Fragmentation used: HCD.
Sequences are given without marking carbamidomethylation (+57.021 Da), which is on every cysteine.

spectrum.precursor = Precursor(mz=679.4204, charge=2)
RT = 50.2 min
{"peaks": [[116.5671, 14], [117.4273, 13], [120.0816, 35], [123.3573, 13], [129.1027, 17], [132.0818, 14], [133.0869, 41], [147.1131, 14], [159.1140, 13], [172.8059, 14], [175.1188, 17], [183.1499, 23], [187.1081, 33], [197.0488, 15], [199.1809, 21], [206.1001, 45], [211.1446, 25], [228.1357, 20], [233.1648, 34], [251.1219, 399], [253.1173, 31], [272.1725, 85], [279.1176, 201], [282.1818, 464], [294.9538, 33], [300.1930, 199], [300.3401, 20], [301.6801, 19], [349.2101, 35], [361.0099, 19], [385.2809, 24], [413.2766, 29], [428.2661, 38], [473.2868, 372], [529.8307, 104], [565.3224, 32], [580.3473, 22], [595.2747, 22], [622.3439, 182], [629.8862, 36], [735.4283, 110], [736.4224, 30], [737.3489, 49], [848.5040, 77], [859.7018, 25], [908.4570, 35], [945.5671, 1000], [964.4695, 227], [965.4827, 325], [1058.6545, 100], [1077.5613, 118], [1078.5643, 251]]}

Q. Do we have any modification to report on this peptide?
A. None to report.

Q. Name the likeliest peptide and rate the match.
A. VSILPLLGHGVPR
Confidence: very high, 99%

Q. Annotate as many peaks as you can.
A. y1 = 175.1188, y2 = 272.1725, y4 = 428.2661, y5 = 565.3224, y6 = 622.3439, y7 = 735.4283, y9 = 945.5671, y9(2+) = 473.2868, y10 = 1058.6545, y10(2+) = 529.8307, y12(2+) = 629.8862, b2 = 187.1081, b3 = 300.1930, b4 = 413.2766, b3-18 = 282.1818, a2 = 159.1140, a4 = 385.2809, int(LP-28) = 183.1499, int(LP) = 211.1446

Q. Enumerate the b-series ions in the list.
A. b2, b3 and b4.